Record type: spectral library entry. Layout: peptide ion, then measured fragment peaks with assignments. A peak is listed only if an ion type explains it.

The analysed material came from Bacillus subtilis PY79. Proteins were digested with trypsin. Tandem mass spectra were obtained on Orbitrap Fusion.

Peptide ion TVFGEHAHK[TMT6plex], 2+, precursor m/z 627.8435
110.071	44	immonium H
120.081	12	immonium F
173.128	40	a2
181.108	6	internal HA-CO
201.123	11	b2
205.097	7	internal FG
209.103	14	internal HA
230.170	60	intact tag
249.099	3	internal EH-H2O
267.109	6	internal EH
306.120	4	internal GEH-H2O
324.131	10	internal GEH
334.139	5	internal FGE
361.219	23	y4^2
376.276	74	y1
395.167	5	internal GEHA
416.735	3	y5-H2O^2
445.246	4	y6-H2O^2
454.252	11	y6^2
471.200	11	internal FGEH
513.336	100	y2
518.781	4	y7-H2O^2
527.787	28	y7^2
584.373	61	y3
643.321	8	a6
671.319	9	b6
721.431	15	y4
742.354	7	b7
850.472	4	y5
879.417	6	b8
907.498	13	y6
1054.565	15	y7
Estimated confidence: 99%

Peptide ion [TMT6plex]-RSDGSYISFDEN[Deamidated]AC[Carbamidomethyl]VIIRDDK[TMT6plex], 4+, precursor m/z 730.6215
120.081	16	immonium F
133.044	3	immonium C(cam)
136.076	21	immonium Y
207.114	10	internal SF-CO
230.171	24	intact tag
235.108	5	internal SF
245.078	3	internal DE
260.107	2	internal C[Carbamidomethyl]V
323.181	3	b4^2
331.145	2	internal AC[Carbamidomethyl]V
357.692	3	b5-H2O^2
376.277	29	y1
491.306	7	y2
571.306	3	b3-NH3
588.331	46	b3
606.331	6	y3
621.822	2	b9^2
628.326	3	b4-NH3
704.390	13	a5
714.375	4	b5-H2O
715.361	12	b5-NH3
732.389	24	b5
745.408	6	y4-NH3
858.492	5	y5-NH3
867.454	89	a6
875.521	5	y5
878.425	12	b6-NH3
895.450	63	b6
916.907	3	b14^2
971.573	6	y6-NH3
980.537	31	a7
988.600	6	y6
991.517	2	b7-NH3
1008.535	22	b7
1067.580	2	a8
1077.554	23	b8-H2O
1087.664	6	y7
1095.564	24	b8
1247.707	8	y8
1318.731	100	y9
1357.662	26	b10
1433.769	33	y10
1486.701	6	b11
1544.799	7	y11-H2O
1562.811	33	y11
1601.734	16	b12
1677.839	33	y12
1824.910	16	y13
1911.939	33	y14
2025.032	5	y15
2919.459	13	precursor
Estimated confidence: 99%

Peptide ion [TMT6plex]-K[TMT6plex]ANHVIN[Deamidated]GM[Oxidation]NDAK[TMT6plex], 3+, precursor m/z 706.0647
110.072	5	immonium H
230.171	14	intact tag
376.277	10	y1
429.303	1	y2-H2O
447.314	24	y2
559.435	1	a1
562.341	4	y3
587.430	4	b1
610.365	1	b7-NH3^2
630.471	1	a2
647.387	1	b8^2
658.467	4	b2
676.384	6	y4
684.734	1	precursor-CH4SO^3
744.516	8	a3
759.423	3	y5-CH4SO
772.510	34	b3
816.443	23	y6-CH4SO
880.442	3	y6
881.575	88	a4
892.546	5	b4-NH3
909.569	100	b4
931.471	24	y7-CH4SO
980.640	27	a5
995.470	4	y7
1008.637	45	b5
1044.554	17	y8-CH4SO
1093.727	3	a6
1108.552	2	y8
1121.721	15	b6
1143.620	2	y9-CH4SO
1208.756	2	a7
1236.750	22	b7
1605.878	4	b11-CH4SO
Estimated confidence: 99%